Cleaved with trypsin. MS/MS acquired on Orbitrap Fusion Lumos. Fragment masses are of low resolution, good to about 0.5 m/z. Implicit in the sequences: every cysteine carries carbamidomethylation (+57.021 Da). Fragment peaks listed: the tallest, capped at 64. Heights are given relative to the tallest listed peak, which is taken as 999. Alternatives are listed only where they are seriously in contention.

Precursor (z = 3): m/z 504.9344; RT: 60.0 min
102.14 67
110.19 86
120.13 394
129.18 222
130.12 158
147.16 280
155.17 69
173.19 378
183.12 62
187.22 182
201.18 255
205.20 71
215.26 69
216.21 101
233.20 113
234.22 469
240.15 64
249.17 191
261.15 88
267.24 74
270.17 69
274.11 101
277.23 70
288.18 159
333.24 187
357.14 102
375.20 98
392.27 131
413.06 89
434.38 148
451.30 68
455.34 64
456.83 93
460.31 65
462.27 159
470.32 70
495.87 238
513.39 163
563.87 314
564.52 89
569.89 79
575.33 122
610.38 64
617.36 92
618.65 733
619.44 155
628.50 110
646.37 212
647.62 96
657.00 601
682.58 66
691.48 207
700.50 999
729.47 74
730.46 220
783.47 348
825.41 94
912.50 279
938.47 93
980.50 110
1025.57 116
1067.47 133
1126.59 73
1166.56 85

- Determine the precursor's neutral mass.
  Mass (neutral) 1511.781 Da, computed as (m/z − 1.00728) × 3.

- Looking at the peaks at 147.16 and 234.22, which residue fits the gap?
  Taking the difference yields 87.06, in agreement with serine (S), residue mass 87.03.

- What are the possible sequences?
    LSGETLEHAIEVSK (near certain)

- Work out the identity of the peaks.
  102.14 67 unknown
110.19 86 imm H
120.13 394 unknown
129.18 222 y(1)-H2O
130.12 158 unknown
147.16 280 y(1)
155.17 69 unknown
173.19 378 a(2)
183.12 62 b(2)-H2O
187.22 182 unknown
201.18 255 b(2)
205.20 71 unknown
215.26 69 unknown
216.21 101 y(2)-H2O
233.20 113 unknown
234.22 469 y(2)
240.15 64 b(3)-H2O
249.17 191 unknown
261.15 88 unknown
267.24 74 unknown
270.17 69 unknown
274.11 101 unknown
277.23 70 unknown
288.18 159 y(5)++
333.24 187 y(3)
357.14 102 unknown
375.20 98 unknown
392.27 131 y(7)++
413.06 89 unknown
434.38 148 b(8)++
451.30 68 unknown
455.34 64 unknown
456.83 93 y(8)++
460.31 65 a(5)
462.27 159 y(4)
470.32 70 unknown
495.87 238 unknown
513.39 163 y(9)++
563.87 314 y(10)++
564.52 89 unknown
569.89 79 unknown
575.33 122 y(5)
610.38 64 unknown
617.36 92 unknown
618.65 733 unknown
619.44 155 unknown
628.50 110 y(11)++
646.37 212 y(6)
647.62 96 unknown
657.00 601 y(12)++
682.58 66 unknown
691.48 207 y(13)-H2O++
700.50 999 y(13)++
729.47 74 unknown
730.46 220 b(7)
783.47 348 y(7)
825.41 94 unknown
912.50 279 y(8)
938.47 93 b(9)
980.50 110 unknown
1025.57 116 y(9)
1067.47 133 unknown
1126.59 73 y(10)
1166.56 85 unknown

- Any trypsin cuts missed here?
  No, none.

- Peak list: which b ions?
  b2, b7, b8 and b9.